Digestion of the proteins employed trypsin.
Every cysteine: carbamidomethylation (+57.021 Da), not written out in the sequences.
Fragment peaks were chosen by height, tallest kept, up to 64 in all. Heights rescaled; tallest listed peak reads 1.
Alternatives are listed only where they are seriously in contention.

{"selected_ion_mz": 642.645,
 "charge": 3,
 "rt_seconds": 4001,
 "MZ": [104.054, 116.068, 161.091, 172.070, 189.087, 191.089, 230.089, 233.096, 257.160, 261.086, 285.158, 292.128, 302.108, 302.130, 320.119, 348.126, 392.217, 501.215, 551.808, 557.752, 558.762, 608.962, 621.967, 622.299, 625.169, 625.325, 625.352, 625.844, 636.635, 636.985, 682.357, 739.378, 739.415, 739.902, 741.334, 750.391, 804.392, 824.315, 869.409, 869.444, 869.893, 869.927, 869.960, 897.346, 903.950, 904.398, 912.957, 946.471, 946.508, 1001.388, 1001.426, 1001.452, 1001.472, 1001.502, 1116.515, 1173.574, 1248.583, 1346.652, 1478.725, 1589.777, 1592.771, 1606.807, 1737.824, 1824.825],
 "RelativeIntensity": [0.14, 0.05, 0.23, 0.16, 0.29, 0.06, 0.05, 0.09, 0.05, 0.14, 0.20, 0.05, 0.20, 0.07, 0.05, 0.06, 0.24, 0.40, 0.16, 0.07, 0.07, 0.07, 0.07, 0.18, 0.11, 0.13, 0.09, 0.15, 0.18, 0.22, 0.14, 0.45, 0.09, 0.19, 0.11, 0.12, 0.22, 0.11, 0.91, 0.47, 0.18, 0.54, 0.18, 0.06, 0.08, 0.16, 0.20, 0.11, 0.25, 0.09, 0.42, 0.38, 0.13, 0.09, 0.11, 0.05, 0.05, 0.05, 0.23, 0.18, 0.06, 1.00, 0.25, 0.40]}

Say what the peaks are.
y4 (392.22) | y7 +QMV (750.39) | y9 +PV (946.51) | y10^2 +R (551.81) | y12^2 +NF (682.36) | y13^2 +N (739.38) | y14 +E (1606.81) | y15 +M (1737.82) | y15^2 (869.41) | y16^2 +S (912.96) | y16^3 (608.96) | b2 +TS (189.09) | b7 (824.32) | y14-NH3 (1589.78) | y16-H2O^2 (903.95) | a2 (161.09) | a3 (292.13) | precursor-H2O^3 (636.64) | immonium M (104.05)

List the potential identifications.
TSMENNFRPVQMVSSAK (near certain)